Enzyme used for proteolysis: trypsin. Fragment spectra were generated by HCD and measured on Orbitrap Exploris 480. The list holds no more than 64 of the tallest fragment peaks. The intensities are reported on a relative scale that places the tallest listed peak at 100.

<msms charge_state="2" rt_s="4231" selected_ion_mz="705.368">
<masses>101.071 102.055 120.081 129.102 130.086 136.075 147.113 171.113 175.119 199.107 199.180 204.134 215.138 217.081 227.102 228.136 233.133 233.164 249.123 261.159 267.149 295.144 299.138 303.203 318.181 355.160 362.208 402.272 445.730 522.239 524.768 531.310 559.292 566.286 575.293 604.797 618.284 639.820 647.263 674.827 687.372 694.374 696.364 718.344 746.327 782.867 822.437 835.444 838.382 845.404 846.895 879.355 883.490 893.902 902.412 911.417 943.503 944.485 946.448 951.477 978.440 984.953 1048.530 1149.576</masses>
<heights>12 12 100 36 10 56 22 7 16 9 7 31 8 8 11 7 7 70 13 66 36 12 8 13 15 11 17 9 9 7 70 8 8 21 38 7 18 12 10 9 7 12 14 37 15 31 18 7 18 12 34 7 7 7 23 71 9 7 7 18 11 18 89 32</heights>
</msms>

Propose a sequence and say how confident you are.
1. LFTPEQYEVVGK [99%]

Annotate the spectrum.
imm Q 101.071
imm E 102.055
imm F 120.081
y1-H2O 129.102
y1-NH3 130.086
imm Y 136.075
y1 147.113
int TP-CO 171.113
int TP 199.107
y2 204.134
int PE 227.102
a2 233.164
int FT 249.123
b2 261.159
y3 303.203
int PEQ 355.160
b3 362.208
y4 402.272
y9^2 524.768
y5 531.310
y10-H2O^2 566.286
y10^2 575.293
y11-H2O^2 639.820
int PEQYE 647.263
y6 694.374
precursor-H2O^2 696.364
y7 822.437
y8 951.477
y9 1048.530
y10 1149.576

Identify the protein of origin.
TraB/GumN family protein (DWZ95_12170, A0A415AM95, Bacteroides intestinalis), residues 97 to 108; number of other genes with the same peptide: 3.